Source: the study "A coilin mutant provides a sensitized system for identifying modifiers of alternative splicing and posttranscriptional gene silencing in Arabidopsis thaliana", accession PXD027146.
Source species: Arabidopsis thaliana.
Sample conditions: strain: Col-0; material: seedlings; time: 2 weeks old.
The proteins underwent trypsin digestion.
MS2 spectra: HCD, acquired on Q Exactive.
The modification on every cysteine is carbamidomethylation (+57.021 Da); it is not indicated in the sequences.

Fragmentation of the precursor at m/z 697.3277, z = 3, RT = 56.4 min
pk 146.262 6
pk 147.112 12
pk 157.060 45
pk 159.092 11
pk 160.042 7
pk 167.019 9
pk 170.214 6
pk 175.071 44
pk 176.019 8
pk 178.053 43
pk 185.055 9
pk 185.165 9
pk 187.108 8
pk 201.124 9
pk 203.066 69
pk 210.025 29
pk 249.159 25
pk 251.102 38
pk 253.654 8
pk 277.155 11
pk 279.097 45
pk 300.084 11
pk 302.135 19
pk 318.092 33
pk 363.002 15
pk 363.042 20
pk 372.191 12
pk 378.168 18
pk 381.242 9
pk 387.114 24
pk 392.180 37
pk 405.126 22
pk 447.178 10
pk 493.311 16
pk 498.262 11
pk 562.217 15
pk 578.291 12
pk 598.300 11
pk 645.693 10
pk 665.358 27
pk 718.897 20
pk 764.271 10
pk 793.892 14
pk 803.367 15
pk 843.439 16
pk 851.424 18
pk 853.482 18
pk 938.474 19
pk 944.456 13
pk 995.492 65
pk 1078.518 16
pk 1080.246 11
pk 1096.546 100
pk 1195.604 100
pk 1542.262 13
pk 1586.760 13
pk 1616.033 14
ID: SDDSVDYIVTGSWGDKAFK - 99%
Modified residues: none | Elemental formula: C93H136N22O33 | Backbone bonds with an ion: 11 of 18 | Measured neutral mass: 2088.961 Da | Order not fixed by the main ion series: S1-D2, D6-I8, S12-W13, G14-D15, K16-F18
Identified fragments: y1 = 147.112 | W immonium = 159.092 | a2 = 175.071 | b2-18 = 185.055 | internal SV = 187.108 | internal VT = 201.124 | b2 = 203.066 | internal DY-28 = 251.102 | y2-17 = 277.155 | internal DY = 279.097 | b3-18 = 300.084 | internal DSV = 302.135 | b3 = 318.092 | internal VDY = 378.168 | b4-18 = 387.114 | internal DYI = 392.180 | b4 = 405.126 | y4 = 493.311 | y11^2+ = 598.300 | y6 = 665.358 | b7-18 = 764.271 | y14^2+ = 793.892 | y15^2+ = 843.439 | y8 = 938.474 | y17^2+ = 944.456 | y9 = 995.492 | y10-18 = 1078.518 | y10 = 1096.546 | y11 = 1195.604 | y14 = 1586.760